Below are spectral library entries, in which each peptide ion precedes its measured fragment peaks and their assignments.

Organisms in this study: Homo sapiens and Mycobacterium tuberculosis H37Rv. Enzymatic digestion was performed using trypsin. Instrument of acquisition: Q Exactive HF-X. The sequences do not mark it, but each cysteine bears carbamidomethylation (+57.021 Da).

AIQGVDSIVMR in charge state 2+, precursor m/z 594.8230
100.587 293; 101.071 1709 = imm(Q); 110.071 424; 120.081 1611; 127.087 404; 128.389 353; 129.102 770; 133.061 705; 134.492 289; 136.076 646
157.134 1872 = a2; 175.119 1435 = y1; 185.128 691 = b2; 187.144 432; 191.118 454; 196.069 322; 199.181 6855; 199.191 365; 215.139 556; 216.108 352
219.114 386; 227.176 1261; 228.134 851; 235.144 398; 246.144 305; 279.134 9301; 285.010 474; 291.243 316; 298.080 320; 313.188 410 = b3
313.224 381; 341.218 1023; 355.070 738; 357.068 453; 398.793 307; 405.228 683 = y3; 432.220 713; 436.782 301; 458.528 338; 493.758 1188 = y9-H2O++
505.341 381; 545.306 439; 605.346 668 = y5; 647.359 350; 720.370 991 = y6; 733.385 1301; 734.387 1966; 819.435 469 = y7; 840.542 388; 841.550 476
846.479 358; 847.470 774; 876.461 3208 = y8; 904.486 871; 910.225 345; 922.580 408; 924.582 702; 942.594 550; 960.509 2944; 961.514 9999
971.503 490; 987.491 472 = y9-NH3; 1004.518 999 = y9; 1074.597 616
Certainty: very high